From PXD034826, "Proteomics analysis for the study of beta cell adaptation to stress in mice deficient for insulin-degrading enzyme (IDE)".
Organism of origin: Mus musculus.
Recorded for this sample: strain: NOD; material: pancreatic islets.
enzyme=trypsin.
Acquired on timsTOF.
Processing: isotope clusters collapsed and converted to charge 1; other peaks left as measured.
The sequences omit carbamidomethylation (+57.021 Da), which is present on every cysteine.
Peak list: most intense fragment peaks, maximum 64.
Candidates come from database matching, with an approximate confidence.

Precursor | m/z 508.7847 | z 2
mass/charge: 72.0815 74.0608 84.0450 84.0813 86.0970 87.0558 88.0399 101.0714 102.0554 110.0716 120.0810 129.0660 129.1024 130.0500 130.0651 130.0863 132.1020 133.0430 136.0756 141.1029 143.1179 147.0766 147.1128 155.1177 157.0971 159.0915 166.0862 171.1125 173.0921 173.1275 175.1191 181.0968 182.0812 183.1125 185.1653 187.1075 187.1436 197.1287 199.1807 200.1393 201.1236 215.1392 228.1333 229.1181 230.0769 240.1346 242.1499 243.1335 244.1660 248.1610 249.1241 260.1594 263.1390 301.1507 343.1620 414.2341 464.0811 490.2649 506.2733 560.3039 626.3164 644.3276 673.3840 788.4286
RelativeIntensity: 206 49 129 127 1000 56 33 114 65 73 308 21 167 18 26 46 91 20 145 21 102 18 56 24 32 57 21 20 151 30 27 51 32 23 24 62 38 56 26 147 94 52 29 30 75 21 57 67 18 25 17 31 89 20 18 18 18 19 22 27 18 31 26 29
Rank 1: VAGSVTELIQ
Est. probability: 80%
Lower-ranked matches: none of these (confidence 20%)
Observed mass: 1015.555 Da
What each peak is: {"72.0815": "immonium V", "74.0608": "immonium T", "84.0450": "immonium E-H2O", "86.0970": "immonium L/I", "101.0714": "immonium Q", "102.0554": "immonium E", "129.0660": "y1-H2O+", "130.0500": "y1-NH3+", "143.1179": "a2+", "147.0766": "y1+", "171.1125": "b2+", "200.1393": "a3+", "228.1333": "b3+", "242.1499": "y2-H2O+", "243.1335": "y2-NH3+", "260.1594": "y2+", "414.2341": "b5+", "626.3164": "b7-H2O+", "644.3276": "b7+"}